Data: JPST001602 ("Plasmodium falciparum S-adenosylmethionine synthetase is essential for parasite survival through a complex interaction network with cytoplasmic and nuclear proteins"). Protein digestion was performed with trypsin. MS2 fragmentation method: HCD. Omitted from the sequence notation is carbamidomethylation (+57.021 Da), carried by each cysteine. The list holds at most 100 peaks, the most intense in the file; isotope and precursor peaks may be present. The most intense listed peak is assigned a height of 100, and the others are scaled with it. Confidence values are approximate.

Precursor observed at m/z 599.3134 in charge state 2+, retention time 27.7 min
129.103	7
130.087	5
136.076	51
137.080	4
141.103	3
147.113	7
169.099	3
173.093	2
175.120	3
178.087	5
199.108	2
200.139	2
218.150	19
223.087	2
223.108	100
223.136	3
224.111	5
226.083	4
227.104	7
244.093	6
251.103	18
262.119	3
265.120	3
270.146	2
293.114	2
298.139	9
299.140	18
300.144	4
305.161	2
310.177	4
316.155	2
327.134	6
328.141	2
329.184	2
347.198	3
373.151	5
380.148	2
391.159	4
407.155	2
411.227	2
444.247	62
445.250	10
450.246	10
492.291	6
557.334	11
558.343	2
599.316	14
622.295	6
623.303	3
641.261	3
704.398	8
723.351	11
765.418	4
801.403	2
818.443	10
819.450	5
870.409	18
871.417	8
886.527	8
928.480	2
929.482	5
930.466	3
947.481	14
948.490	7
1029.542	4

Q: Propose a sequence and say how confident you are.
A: APTYLNIDYK, very strong, 99%

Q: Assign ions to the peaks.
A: 129.103: y1-H2O | 130.087: y1-NH3 | 136.076: immonium Y | 137.080: immonium Y iso1 | 141.103: a2 | 147.113: y1 | 169.099: b2 | 270.146: b3 | 310.177: y2 | 599.316: parent^2 | 765.418: y6 | 928.480: y7
Looks chimeric with: SYENFLPEAK, charge 2, m/z 599.30; its peaks: 218.150: y2 | 251.103: b2 | 380.148: b3 | 444.247: y4 | 557.334: y5 | 641.261: b5 | 704.398: y6 | 818.443: y7 | 947.481: y8